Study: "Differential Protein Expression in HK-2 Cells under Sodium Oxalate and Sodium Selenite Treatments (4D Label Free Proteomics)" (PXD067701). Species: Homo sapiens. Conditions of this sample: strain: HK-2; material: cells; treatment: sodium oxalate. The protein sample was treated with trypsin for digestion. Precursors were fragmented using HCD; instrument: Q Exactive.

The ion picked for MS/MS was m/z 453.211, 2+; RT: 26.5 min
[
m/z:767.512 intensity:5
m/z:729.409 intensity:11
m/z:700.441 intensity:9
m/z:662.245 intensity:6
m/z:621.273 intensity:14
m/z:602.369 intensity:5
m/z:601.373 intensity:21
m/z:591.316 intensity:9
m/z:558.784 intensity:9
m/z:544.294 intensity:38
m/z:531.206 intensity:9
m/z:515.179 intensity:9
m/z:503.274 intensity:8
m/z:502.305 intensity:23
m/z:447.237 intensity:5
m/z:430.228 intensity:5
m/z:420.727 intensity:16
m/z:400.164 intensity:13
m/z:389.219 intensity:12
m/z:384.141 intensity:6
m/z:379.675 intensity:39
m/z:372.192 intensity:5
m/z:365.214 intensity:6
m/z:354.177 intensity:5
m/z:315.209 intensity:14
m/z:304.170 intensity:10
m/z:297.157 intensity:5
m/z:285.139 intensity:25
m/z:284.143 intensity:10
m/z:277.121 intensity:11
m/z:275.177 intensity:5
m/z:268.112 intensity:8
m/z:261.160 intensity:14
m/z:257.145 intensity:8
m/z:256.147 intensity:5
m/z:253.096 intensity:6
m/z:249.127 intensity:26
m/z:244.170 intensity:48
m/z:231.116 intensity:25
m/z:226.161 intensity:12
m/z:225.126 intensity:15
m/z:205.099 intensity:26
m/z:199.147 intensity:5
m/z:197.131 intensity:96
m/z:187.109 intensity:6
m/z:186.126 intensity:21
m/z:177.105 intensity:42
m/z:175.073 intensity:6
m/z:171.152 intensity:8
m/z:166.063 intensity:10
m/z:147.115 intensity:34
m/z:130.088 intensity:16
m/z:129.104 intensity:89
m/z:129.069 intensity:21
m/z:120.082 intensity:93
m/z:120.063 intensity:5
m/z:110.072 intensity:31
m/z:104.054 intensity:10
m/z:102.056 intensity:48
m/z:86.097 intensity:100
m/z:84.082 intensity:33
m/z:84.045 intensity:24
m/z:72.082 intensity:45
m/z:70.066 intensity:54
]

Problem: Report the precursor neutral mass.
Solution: The expression (m/z − 1.00728) × 2 evaluates to 904.407 Da.

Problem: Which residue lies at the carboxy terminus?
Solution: Lysine, K.

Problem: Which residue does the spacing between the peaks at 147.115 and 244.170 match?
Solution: Subtraction gives 97.055, which matches the residue mass of proline (P) (97.053).

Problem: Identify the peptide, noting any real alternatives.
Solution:
1) FHDMMPK	secure

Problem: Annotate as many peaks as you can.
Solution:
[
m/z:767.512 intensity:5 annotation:unassigned
m/z:729.409 intensity:11 annotation:unassigned
m/z:700.441 intensity:9 annotation:unassigned
m/z:662.245 intensity:6 annotation:b5
m/z:621.273 intensity:14 annotation:y5
m/z:602.369 intensity:5 annotation:unassigned
m/z:601.373 intensity:21 annotation:unassigned
m/z:591.316 intensity:9 annotation:unassigned
m/z:558.784 intensity:9 annotation:unassigned
m/z:544.294 intensity:38 annotation:unassigned
m/z:531.206 intensity:9 annotation:b4
m/z:515.179 intensity:9 annotation:internal HDMM
m/z:503.274 intensity:8 annotation:unassigned
m/z:502.305 intensity:23 annotation:unassigned
m/z:447.237 intensity:5 annotation:unassigned
m/z:430.228 intensity:5 annotation:unassigned
m/z:420.727 intensity:16 annotation:unassigned
m/z:400.164 intensity:13 annotation:b3
m/z:389.219 intensity:12 annotation:unassigned
m/z:384.141 intensity:6 annotation:unassigned
m/z:379.675 intensity:39 annotation:y6 2+
m/z:372.192 intensity:5 annotation:unassigned
m/z:365.214 intensity:6 annotation:unassigned
m/z:354.177 intensity:5 annotation:unassigned
m/z:315.209 intensity:14 annotation:unassigned
m/z:304.170 intensity:10 annotation:unassigned
m/z:297.157 intensity:5 annotation:unassigned
m/z:285.139 intensity:25 annotation:b2
m/z:284.143 intensity:10 annotation:unassigned
m/z:277.121 intensity:11 annotation:unassigned
m/z:275.177 intensity:5 annotation:unassigned
m/z:268.112 intensity:8 annotation:unassigned
m/z:261.160 intensity:14 annotation:unassigned
m/z:257.145 intensity:8 annotation:a2
m/z:256.147 intensity:5 annotation:unassigned
m/z:253.096 intensity:6 annotation:unassigned
m/z:249.127 intensity:26 annotation:unassigned
m/z:244.170 intensity:48 annotation:y2
m/z:231.116 intensity:25 annotation:unassigned
m/z:226.161 intensity:12 annotation:unassigned
m/z:225.126 intensity:15 annotation:unassigned
m/z:205.099 intensity:26 annotation:unassigned
m/z:199.147 intensity:5 annotation:unassigned
m/z:197.131 intensity:96 annotation:unassigned
m/z:187.109 intensity:6 annotation:unassigned
m/z:186.126 intensity:21 annotation:unassigned
m/z:177.105 intensity:42 annotation:unassigned
m/z:175.073 intensity:6 annotation:unassigned
m/z:171.152 intensity:8 annotation:unassigned
m/z:166.063 intensity:10 annotation:unassigned
m/z:147.115 intensity:34 annotation:y1
m/z:130.088 intensity:16 annotation:y1-NH3
m/z:129.104 intensity:89 annotation:y1-H2O
m/z:129.069 intensity:21 annotation:unassigned
m/z:120.082 intensity:93 annotation:immonium F
m/z:120.063 intensity:5 annotation:unassigned
m/z:110.072 intensity:31 annotation:immonium H
m/z:104.054 intensity:10 annotation:immonium M
m/z:102.056 intensity:48 annotation:unassigned
m/z:86.097 intensity:100 annotation:unassigned
m/z:84.082 intensity:33 annotation:immonium K-NH3
m/z:84.045 intensity:24 annotation:unassigned
m/z:72.082 intensity:45 annotation:unassigned
m/z:70.066 intensity:54 annotation:immonium P
]

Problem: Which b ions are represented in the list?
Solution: b2, b3, b4 and b5.